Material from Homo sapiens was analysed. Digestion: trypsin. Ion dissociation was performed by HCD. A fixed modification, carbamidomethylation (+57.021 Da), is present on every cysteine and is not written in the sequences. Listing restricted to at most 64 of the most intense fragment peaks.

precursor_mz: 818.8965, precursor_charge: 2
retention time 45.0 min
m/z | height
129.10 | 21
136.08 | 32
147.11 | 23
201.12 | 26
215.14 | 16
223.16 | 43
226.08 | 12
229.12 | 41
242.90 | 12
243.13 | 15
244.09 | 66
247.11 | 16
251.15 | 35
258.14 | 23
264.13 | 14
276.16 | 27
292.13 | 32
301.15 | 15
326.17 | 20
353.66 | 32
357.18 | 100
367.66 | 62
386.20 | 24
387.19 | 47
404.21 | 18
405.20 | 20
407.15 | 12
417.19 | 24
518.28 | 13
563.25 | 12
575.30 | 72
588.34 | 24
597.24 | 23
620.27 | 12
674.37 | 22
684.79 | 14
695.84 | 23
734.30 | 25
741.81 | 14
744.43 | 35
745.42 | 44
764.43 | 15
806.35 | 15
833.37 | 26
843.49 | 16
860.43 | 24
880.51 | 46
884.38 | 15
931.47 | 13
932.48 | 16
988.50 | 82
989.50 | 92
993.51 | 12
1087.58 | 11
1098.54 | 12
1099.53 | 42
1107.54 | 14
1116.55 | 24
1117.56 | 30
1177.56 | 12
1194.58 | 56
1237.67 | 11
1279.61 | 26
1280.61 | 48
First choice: IDQYQGADAVGLEEK picked at isotope +1, strong
Mods: none; Elemental formula: C70H110N18O27; Theoretical neutral mass: 1634.7788 Da; Matched intensity: 58%; Cleavages seen: 13 of 14; Source protein: Thioredoxin-like protein 1 (TXNL1, O43396); Taxon: Homo sapiens; Measured neutral mass: 1635.778 Da (M+1 peak)
Annotated peaks: 129.10 = y1-H2O, 136.08 = imm. Y, 147.11 = y1, 201.12 = a2, 215.14 = int. LE-CO, 229.12 = b2, 243.13 = int. LE, 244.09 = int. DQ, 258.14 = y2-H2O, 264.13 = int. QY-CO, 276.16 = y2, 292.13 = int. QY, 357.18 = b3, 387.19 = y3-H2O, 405.20 = y3, 407.15 = int. DQY, 518.28 = y4, 575.30 = y5, 674.37 = y6, 745.42 = y7, 860.43 = y8, 931.47 = y9, 988.50 = y10, 989.50 = y10 isotope, 1098.54 = y11-H2O, 1099.53 = y11-NH3, 1116.55 = y11, 1117.56 = y11 isotope, 1279.61 = y12, 1280.61 = y12 isotope